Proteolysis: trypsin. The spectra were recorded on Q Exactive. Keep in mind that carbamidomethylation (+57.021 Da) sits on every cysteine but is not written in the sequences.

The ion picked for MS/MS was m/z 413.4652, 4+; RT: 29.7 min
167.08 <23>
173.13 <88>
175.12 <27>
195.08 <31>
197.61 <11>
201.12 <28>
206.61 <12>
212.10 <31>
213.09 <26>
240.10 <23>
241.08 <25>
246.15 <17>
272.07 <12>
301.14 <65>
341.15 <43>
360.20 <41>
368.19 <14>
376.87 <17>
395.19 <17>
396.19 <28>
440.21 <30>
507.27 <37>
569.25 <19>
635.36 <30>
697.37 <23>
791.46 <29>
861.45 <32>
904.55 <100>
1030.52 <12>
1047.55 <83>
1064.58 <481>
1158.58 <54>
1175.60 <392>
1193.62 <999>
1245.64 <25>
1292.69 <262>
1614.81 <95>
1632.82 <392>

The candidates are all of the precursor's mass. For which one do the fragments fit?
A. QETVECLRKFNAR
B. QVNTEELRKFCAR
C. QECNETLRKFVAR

The answer is A.

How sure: confident, 99%
Fragment ions: int(TV-CO) (173.13), y1 (175.12), int(TV) (201.12), b2-H2O (240.10), b2-NH3 (241.08), y2 (246.15), b3-H2O (341.15), y3 (360.20), b4-H2O (440.21), y4 (507.27), b5-H2O (569.25), y5 (635.36), y11²⁺ (697.37), y6 (791.46), y7 (904.55), y8-NH3 (1047.55), y8 (1064.58), y9-H2O (1175.60), y9 (1193.62), y10 (1292.69)